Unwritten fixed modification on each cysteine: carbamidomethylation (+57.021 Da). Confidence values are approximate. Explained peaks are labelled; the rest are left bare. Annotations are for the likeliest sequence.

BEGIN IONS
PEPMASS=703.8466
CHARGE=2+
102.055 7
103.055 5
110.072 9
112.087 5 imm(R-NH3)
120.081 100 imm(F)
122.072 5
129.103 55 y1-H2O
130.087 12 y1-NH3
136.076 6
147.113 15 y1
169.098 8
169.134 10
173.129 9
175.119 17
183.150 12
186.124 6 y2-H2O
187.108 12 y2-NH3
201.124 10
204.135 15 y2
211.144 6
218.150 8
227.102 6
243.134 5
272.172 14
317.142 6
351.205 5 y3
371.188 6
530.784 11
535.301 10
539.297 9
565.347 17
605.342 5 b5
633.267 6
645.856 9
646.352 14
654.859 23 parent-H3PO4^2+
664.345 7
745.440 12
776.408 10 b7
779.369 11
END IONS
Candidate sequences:
1. RTSLFGNLS[Phospho]FGK - 90%
Modifications: phosphorylation on S9
Calculated monoisotopic mass: 1405.6755 Da
Precursor error: +2.2 ppm
Intensity explained: 51%
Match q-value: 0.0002
Taxon: Neurospora crassa
Observed mass: 1405.679 Da

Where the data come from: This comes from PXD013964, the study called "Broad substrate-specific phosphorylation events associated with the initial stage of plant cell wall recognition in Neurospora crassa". The material is from Neurospora crassa. Proteins were digested with trypsin. Recorded on Q Exactive.